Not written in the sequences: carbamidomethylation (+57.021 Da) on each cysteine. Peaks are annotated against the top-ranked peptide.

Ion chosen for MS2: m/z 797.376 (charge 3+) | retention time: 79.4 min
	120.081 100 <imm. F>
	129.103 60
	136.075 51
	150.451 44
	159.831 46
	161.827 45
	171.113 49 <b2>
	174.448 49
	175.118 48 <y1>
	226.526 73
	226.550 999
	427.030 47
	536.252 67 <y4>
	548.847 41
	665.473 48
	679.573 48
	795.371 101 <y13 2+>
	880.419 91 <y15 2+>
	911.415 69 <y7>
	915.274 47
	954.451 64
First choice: LGNQAM[Oxidation]GISSNFDKIFDMTER
Certainty: 90%
Runners-up: none in contention
Modified residues: oxidation on M6; Calculated monoisotopic mass: 2389.1042 Da; Backbone bonds with an ion: 6 of 20; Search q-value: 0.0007; From protein: Proteasome subunit beta (FOMPIDRAFT_158383, S8EP43); Protein positions: 28-48; Measured neutral mass: 2389.106 Da

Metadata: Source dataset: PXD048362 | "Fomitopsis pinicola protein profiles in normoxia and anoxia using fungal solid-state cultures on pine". The biological material was derived from Fomitopsis pinicola. Enzymatic digestion was performed using trypsin. Instrument: Orbitrap Exploris 480.